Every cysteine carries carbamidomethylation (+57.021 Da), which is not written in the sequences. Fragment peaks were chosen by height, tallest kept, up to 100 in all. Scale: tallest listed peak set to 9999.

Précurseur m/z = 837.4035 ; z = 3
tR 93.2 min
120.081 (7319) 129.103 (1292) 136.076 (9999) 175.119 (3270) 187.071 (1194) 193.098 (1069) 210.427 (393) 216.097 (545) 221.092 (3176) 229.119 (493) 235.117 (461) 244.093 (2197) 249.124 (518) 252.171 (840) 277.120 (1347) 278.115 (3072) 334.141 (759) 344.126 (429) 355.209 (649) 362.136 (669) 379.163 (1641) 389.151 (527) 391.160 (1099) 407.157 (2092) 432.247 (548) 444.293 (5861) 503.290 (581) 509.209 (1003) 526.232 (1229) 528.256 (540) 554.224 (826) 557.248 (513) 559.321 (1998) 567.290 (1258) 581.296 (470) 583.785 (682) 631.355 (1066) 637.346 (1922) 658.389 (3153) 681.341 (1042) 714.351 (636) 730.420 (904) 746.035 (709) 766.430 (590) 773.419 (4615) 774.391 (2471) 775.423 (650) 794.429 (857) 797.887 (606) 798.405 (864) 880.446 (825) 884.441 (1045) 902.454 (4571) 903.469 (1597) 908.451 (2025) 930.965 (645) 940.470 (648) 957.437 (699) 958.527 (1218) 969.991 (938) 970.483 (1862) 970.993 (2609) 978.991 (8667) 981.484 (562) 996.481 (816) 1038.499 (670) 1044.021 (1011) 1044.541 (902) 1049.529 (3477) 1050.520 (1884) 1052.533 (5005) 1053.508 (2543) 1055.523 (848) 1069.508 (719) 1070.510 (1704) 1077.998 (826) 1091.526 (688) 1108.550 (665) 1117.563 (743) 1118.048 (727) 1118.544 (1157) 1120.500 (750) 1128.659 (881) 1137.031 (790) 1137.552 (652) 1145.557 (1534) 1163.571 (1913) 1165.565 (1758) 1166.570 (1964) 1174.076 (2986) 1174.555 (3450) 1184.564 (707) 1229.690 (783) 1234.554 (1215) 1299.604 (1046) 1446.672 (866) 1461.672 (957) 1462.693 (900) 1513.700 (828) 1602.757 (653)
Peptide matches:
1) YGGEFPTRPDNARFEDVDGIVR (confidence 0.99)
Modified residues: none | Elemental formula: C110H164N32O36 | Calculated mass: 2509.1986 Da | Explained intensity: 62% | Cleavages seen: 14 of 21 | Observed mass: 2509.189 Da | Stretches of unproven order: P6-D10, A12-R13, G19-V21
Matched peaks:
175.12: y1
444.29: y4
559.32: y5
658.39: y6
773.42: y7
902.45: y8
1049.53: y9
978.99: y17(2+)
1052.53: y18(2+)
1145.56: y20(2+)
1174.08: y21(2+)
221.09: b2
278.12: b3
407.16: b4
554.22: b5
1120.50: b10
1234.55: b11
1461.67: b13
884.44: y8-H2O
969.99: y17-H2O(2+)
970.48: y17-NH3(2+)
1044.02: y18-NH3(2+)
1108.55: y19-NH3(2+)
1165.57: y21-NH3(2+)
389.15: b4-H2O
193.10: a2
379.16: a4
526.23: a5
187.07: internal-GE
244.09: internal-GGE
249.12: internal-EF-CO
277.12: internal-EF
334.14: internal-GEF
355.21: internal-PTR
391.16: internal-GGEF
567.29: internal-PTRPD
120.08: F immonium
136.08: Y immonium
970.99: y17-NH3(2+) M+1
Probably co-isolated: LQVEHTVTEEITGIDLVQSQIR (3+, m/z 836.78): y4 503.29, y5 631.36, y6 730.42, y8 958.53, b10 1166.57, y11 1229.69

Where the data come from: Proteins were proteolysed with trypsin. Recorded on Q Exactive HF.